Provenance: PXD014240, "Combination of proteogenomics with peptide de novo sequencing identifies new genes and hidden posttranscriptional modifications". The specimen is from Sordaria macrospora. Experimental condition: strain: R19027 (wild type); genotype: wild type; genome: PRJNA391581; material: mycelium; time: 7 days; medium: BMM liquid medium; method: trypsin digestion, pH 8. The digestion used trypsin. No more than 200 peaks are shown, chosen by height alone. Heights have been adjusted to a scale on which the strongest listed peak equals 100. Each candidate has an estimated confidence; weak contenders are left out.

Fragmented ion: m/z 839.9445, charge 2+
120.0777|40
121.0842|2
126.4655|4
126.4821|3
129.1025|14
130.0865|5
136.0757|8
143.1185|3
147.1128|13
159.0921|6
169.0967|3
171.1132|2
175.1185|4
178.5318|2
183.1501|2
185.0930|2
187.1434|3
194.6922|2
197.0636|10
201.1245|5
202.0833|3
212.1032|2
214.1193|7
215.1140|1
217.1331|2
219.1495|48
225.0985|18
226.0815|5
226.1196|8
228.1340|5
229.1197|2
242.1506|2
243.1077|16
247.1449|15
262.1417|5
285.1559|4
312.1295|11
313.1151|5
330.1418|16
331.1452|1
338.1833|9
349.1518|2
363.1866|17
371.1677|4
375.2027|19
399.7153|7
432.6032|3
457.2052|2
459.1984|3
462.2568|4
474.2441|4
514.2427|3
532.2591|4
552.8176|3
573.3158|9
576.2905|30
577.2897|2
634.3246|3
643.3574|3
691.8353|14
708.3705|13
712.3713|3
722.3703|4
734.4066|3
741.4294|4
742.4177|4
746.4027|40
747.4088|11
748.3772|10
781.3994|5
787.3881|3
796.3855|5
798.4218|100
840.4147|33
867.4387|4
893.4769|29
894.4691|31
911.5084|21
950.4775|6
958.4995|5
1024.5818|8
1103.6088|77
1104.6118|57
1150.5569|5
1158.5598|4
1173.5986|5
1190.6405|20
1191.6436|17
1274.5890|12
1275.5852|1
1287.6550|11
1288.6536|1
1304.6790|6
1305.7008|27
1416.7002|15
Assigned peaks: y1 = 147.1128, y2 = 262.1417, y3 = 363.1866, y4 = 462.2568, y5 = 576.2905, y7 = 746.4027, y8 = 893.4769, y11 = 1190.6405, y12 = 1304.6790, b2 = 247.1449, b3 = 375.2027, b10 = 1103.6088, y1-H2O = 129.1025, y1-NH3 = 130.0865, y11-NH3 = 1173.5986, y12-NH3 = 1287.6550, y13-NH3++ = 708.3705, a2 = 219.1495, int. GLN = 285.1559, int. QNS-H2O = 312.1295, int. QNS = 330.1418, int. QNS 13C = 331.1452, y5 13C = 577.2897, y7 13C = 747.4088, b10 13C = 1104.6118, y11 13C = 1191.6436, y12-NH3 13C = 1288.6536
Suggested sequence: FVQNSPLFGLNVTDK, 99%
Modified residues: none | Chemical formula: C77H119N19O23 | Precursor mass error: +1.1 ppm | Matched intensity: 47% | Backbone bonds with an ion: 10 of 14 | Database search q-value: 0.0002 | Species: Sordaria macrospora | Neutral mass: 1677.874 Da | Order not fixed by the main ion series: F1-V2, S5-L7, G9-L10